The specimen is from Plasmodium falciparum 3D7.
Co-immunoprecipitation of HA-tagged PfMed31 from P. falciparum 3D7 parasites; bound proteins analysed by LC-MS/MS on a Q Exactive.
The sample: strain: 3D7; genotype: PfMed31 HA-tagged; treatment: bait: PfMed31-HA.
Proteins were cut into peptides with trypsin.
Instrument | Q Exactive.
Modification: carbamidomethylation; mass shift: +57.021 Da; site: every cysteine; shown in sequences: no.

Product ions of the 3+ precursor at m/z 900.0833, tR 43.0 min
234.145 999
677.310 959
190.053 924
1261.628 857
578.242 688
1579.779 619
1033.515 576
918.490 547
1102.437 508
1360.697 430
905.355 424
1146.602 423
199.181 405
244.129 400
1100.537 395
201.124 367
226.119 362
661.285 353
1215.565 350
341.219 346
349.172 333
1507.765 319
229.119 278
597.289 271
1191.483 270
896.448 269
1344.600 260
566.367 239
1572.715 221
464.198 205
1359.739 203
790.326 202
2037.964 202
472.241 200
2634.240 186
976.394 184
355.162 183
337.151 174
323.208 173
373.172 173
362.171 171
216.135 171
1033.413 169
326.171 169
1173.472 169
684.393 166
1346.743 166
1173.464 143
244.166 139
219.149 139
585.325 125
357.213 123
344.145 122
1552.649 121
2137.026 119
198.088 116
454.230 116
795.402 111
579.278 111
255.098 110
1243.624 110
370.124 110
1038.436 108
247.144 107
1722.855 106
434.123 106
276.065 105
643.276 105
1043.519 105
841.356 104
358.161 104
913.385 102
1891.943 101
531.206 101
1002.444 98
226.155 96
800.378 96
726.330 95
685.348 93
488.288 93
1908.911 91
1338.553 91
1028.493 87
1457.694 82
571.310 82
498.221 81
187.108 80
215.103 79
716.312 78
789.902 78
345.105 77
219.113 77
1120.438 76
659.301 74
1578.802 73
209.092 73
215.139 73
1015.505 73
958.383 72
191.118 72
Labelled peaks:
mz,ion
234.145,y2 +SK
349.172,y3 +D
464.198,y4 +D
578.242,y5 +N
677.310,y6 +V
918.490,y8 +KI
1033.515,y9 +D
1146.602,y10 +L
1261.628,y11 +D
1360.697,y12 +V
1507.765,y13 +F
1578.802,y14 +A
789.902,y14²⁺
1722.855,y16 +GS
1908.911,y18 +DA
2037.964,y19 +E
2137.026,y20 +V
190.053,b1 +(ac)-M(ox)
434.123,b3 +ED
661.285,b5 +KV
790.326,b6 +E
905.355,b7 +D
976.394,b8 +A
1033.413,b9 +G
1120.438,b10 +S
1191.483,b11 +A
1338.553,b12 +F
1552.649,b14 +VD
216.135,y2-H2O
659.301,y6-H2O
1015.505,y9-H2O
1243.624,y11-H2O
255.098,b2-CH4SO
370.124,b3-CH4SO
498.221,b4-CH4SO
597.289,b5-CH4SO
643.276,b5-H2O
726.330,b6-CH4SO
841.356,b7-CH4SO
958.383,b8-H2O
1102.437,b10-H2O
1173.472,b11-H2O
187.108,int(VD-CO)
191.118,int(AF-CO)
201.124,int(VE-CO)
215.103,int(VD)
219.113,int(AF)
219.149,int(FV-CO)
229.119,int(VE)
244.129,int(DK)
247.144,int(FV)
344.145,int(VED)
345.105,int(NDD)
355.162,int(EDK-H2O)
357.213,int(KVE)
362.171,int(FVD)
373.172,int(EDK)
472.241,int(EDKV)
Match: (ac)-M(ox)EDKVEDAGSAFVDLDKIVNDDSK [very high]
Molecular formula: C113H180N28O46S
Theoretical neutral mass: 2697.2327 Da
Precursor mass error: -1.7 ppm
Share of listed intensity explained: 67%
Looks chimeric with: LIDLEDGFTDTQYIR (2+), giving y6 795.402, y7 896.448, y8 1043.519, y9 1100.537, y10 1215.565, y11 1344.600, y12 1457.694, y13 1572.715